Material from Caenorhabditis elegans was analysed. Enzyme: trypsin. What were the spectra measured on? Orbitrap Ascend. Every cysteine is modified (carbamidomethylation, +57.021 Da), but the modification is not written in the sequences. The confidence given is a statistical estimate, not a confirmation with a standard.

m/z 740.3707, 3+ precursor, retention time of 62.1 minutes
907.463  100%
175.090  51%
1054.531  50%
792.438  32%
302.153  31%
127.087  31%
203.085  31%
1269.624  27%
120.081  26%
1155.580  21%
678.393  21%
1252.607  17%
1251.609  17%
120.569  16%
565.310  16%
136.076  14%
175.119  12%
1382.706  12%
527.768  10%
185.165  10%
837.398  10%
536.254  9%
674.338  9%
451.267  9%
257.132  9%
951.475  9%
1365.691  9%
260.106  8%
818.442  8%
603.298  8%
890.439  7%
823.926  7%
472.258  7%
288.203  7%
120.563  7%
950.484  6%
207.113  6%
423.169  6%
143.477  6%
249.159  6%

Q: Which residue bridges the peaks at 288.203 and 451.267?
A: Delta = 163.064; match: tyrosine (Y) (residue mass 163.063).

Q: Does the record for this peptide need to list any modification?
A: Yes. Reportable: deamidation on N13.

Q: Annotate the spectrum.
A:
175.119  y1 +R
288.203  y2 +L
451.267  y3 +Y
565.310  y4 +N
678.393  y5 +L
792.438  y6 +N
907.463  y7 +N[Deamidated]
1054.531  y8 +F
527.768  y8^2
1155.580  y9 +T
1269.624  y10 +N
1382.706  y11 +L
203.085  b2 +AM
302.153  b3 +V
472.258  b5 +IG
603.298  b6 +M
674.338  b7 +A
837.398  b8 +Y
950.484  b9 +L
890.439  y7-NH3
1251.609  y10-H2O
1365.691  y11-NH3
175.090  a2
260.106  int GMA
423.169  int GMAY
120.081  immonium F
136.076  immonium Y
1252.607  y10-H2O+i

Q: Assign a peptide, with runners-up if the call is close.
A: AMVIGMAYLNTFN[Deamidated]NLNYLR
Reliability: 0.95

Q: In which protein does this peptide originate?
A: Chromosome condensation protein dpy-27 (dpy-27, P48996), residues 310 to 328.

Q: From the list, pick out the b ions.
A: b2, b3, b5, b6, b7, b8 and b9.